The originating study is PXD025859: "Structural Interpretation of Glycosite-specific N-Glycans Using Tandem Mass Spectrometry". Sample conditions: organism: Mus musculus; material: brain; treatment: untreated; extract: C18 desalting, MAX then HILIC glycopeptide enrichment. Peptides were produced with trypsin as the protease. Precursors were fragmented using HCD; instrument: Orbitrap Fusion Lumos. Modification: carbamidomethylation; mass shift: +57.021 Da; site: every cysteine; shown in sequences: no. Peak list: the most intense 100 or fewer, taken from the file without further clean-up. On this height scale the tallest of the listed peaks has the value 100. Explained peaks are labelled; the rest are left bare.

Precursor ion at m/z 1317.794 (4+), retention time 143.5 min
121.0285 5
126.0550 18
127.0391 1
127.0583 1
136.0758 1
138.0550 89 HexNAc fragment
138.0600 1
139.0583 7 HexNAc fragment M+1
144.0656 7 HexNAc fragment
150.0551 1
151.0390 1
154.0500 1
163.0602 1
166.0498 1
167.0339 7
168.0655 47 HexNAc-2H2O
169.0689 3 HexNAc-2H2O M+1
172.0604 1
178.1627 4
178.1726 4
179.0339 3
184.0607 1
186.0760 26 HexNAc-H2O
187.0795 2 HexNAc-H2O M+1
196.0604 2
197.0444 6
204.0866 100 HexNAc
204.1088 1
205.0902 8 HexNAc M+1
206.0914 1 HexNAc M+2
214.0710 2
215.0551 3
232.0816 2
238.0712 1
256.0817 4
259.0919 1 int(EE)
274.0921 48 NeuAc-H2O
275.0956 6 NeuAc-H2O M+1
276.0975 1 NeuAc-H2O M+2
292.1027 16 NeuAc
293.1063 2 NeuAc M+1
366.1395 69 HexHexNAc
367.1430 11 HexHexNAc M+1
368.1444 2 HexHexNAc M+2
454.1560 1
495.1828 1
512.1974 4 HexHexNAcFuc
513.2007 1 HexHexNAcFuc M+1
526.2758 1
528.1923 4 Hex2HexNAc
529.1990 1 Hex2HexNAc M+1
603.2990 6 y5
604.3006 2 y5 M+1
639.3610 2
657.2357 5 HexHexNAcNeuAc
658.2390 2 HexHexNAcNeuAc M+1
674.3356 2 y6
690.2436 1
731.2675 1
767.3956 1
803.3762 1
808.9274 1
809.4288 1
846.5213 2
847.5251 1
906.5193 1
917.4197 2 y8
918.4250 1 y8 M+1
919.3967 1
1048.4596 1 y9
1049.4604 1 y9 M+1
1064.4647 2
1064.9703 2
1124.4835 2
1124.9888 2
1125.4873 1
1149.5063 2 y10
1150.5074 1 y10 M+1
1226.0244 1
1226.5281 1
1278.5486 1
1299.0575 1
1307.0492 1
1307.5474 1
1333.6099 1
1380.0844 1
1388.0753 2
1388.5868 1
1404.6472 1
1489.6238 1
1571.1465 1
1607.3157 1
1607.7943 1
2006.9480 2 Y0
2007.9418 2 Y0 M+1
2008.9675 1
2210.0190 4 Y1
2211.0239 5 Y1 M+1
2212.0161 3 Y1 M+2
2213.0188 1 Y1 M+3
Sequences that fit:
  AVISMLNETMNEAPEETK plus an N-glycan near 3260 Da; its composition is open, taking the precursor as the M+1 isotope peak - 90%
Precursor neutral mass: 5267.147 Da